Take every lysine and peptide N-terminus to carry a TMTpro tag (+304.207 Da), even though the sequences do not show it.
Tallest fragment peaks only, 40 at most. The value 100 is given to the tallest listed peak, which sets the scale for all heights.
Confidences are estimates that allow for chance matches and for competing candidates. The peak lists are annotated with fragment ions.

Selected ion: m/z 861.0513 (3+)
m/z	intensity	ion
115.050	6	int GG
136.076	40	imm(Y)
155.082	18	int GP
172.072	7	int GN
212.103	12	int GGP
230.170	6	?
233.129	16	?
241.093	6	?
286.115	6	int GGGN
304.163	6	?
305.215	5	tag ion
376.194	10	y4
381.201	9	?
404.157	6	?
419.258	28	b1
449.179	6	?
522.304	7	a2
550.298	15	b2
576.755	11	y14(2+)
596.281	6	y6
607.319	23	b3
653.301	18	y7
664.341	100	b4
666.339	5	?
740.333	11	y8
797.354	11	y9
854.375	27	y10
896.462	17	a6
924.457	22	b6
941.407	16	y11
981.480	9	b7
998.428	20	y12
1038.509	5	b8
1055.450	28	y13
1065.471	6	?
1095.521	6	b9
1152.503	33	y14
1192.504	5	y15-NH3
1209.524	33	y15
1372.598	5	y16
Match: NMGGPYGGGNYGPGGSGGSGGYGGRS
Match confidence: 99%
Close rivals: none found
Mods: only the fixed ones
Mass error: -2.0 ppm
Explained intensity: 90%
Source protein: Heterogeneous nuclear ribonucleoproteins A2/B1 (HNRNPA2B1, P22626)
Neutral mass: 2580.132 Da
Order taken from the database: P5-Y6, G21-Y22, G23-S26

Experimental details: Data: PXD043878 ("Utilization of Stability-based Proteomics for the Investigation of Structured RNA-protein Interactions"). Species of origin: Homo sapiens. Experimental condition: strain: LNCaP; material: nuclear lysate. The digestion used trypsin. Instrument = Orbitrap Exploris 480; fragmentation = HCD.